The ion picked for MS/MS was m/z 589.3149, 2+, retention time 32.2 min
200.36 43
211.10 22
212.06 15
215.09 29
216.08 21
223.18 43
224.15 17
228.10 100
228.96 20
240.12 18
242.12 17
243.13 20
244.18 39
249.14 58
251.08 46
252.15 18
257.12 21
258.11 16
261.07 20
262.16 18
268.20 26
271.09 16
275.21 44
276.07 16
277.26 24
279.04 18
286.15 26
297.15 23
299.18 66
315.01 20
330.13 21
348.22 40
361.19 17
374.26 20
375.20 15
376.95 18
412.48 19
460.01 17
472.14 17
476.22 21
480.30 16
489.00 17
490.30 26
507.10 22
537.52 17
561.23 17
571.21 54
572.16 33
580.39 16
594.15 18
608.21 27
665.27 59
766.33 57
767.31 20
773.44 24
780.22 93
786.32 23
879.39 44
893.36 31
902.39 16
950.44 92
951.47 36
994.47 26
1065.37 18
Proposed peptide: NIALTGPYGSGK (firm, 99%)
Mods: none
Calculated mass: 1176.6139 Da
Error: +1.2 ppm
Intensity explained: 33%
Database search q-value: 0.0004
Protein: Uncharacterized membrane protein YobI (yobI, O34784)
Position in protein: 60-71
Protein's organism: Bacillus subtilis
Measured neutral mass: 1176.615 Da
Stretches of unproven order: N1-I2, P7-Y8, G9-K12
Annotation:
  211.10 b2-NH3+
  228.10 b2+
  271.09 a3+
  299.18 b3+
  330.13 y4-H2O+
  348.22 y4+
  580.39 precursor-H2O++
  608.21 y6+
  665.27 y7+
  766.33 y8+
  767.31 y8+ 13C
  879.39 y9+
  950.44 y10+
  951.47 y10+ 13C

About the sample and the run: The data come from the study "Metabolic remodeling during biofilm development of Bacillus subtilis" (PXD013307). Derived from Bacillus subtilis subsp. subtilis NCIB 3610 = ATCC 6051 = DSM 10. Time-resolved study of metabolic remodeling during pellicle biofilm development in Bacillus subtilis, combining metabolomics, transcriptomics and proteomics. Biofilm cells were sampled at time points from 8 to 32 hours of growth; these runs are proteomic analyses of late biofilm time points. Sample details: strain: NCIB 3610; material: pellicle biofilm cells; time: 28 h. Cleaved with trypsin. Fragmentation = HCD. Fragment tolerance: 0.5 m/z.